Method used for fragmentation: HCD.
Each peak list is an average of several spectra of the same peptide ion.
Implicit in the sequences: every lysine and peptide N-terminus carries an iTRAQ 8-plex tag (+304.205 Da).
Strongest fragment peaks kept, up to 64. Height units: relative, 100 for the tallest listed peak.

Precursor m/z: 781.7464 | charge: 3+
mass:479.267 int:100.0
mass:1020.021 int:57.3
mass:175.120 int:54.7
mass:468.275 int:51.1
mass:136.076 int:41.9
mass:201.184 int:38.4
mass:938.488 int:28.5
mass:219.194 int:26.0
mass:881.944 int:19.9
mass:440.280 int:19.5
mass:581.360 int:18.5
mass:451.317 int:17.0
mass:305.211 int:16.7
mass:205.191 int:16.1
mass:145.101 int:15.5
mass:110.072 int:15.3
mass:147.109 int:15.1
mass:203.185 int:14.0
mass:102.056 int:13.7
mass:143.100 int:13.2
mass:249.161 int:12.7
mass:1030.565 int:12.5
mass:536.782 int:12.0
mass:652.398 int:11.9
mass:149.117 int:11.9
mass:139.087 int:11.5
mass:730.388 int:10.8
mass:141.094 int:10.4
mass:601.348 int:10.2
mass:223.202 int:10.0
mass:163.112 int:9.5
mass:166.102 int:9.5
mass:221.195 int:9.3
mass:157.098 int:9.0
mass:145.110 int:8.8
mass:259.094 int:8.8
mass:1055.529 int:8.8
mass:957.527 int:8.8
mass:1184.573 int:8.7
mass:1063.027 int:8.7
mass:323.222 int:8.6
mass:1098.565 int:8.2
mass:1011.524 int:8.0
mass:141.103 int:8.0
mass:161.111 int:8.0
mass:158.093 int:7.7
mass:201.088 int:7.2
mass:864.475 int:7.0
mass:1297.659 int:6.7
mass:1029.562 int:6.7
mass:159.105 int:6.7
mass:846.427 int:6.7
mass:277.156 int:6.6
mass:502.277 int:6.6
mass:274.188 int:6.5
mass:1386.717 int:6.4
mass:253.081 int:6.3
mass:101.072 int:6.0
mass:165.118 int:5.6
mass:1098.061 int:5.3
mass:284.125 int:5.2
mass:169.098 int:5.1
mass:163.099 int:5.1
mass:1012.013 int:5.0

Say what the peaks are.
102.056 is E immonium, 136.076 is Y immonium, 158.093 is y1-NH3, 175.120 is y1, 201.088 is int. AE, 274.188 is y2, 305.211 is whole tag, 440.280 is a1, 468.275 is b1, 479.267 is y8^2, 502.277 is y4, 536.782 is y9^2, 581.360 is b2, 601.348 is y5, 652.398 is b3, 730.388 is y6, 846.427 is y14^2, 864.475 is b5-H2O, 881.944 is y15^2, 938.488 is y16^2, 957.527 is y8, 1029.562 is b6, 1055.529 is y9-NH3, 1184.573 is y10-NH3, 1297.659 is y11-NH3, 1386.717 is b9

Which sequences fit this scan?
YIAETFLEDAREVNNVR (99%)

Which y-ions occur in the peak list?
y1, y2, y4, y5, y6, y8, y9, y14, y15 and y16.

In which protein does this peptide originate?
Purine nucleoside phosphorylase DeoD-type (deoD, P0ABP8), residues 28 to 44.

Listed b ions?
b1, b2, b3, b6 and b9.